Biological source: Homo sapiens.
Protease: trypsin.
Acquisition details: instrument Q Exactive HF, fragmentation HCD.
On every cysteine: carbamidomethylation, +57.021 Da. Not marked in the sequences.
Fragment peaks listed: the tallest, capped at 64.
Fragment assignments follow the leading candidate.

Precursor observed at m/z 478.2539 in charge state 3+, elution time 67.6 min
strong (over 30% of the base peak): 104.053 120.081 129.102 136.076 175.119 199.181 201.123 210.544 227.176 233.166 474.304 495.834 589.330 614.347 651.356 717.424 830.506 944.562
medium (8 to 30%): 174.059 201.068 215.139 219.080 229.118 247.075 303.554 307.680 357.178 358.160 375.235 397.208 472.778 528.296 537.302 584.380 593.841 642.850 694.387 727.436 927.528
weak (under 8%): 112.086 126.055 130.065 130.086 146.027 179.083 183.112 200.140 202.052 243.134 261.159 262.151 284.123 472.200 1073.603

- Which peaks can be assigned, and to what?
  175.119: y1, 262.151: y2, 375.235: y3, 474.304: y4, 589.330: y5, 717.424: y6, 830.506: y7, 944.562: y8, 472.778: y8(2+), 1073.603: y9, 537.302: y9(2+), 593.841: y10(2+), 651.356: y11(2+), 247.075: b2, 927.528: y8-NH3, 528.296: y9-H2O(2+), 642.850: y11-NH3(2+), 219.080: a2, 183.112: internal LS-H2O, 201.123: internal LS, 215.139: internal LE-CO, 229.118: internal DL, 243.134: internal LE, 357.178: internal LEN, 358.160: internal DLE, 472.200: internal DLEN, 104.053: immonium M, 112.086: immonium R-NH3

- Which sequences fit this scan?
  MDLENLKDVLSR
Reliability: 0.99

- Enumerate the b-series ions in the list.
  b2.

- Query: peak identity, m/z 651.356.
  m/z 651.356 is y11(2+): the last 11 residues (DLENLKDVLSR), charge 2+.

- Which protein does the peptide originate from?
  Angiopoietin-related protein 1 (ANGPTL1, O95841), residues 83 to 94.

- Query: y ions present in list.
  y1, y2, y3, y4, y5, y6, y7, y8, y9, y10 and y11.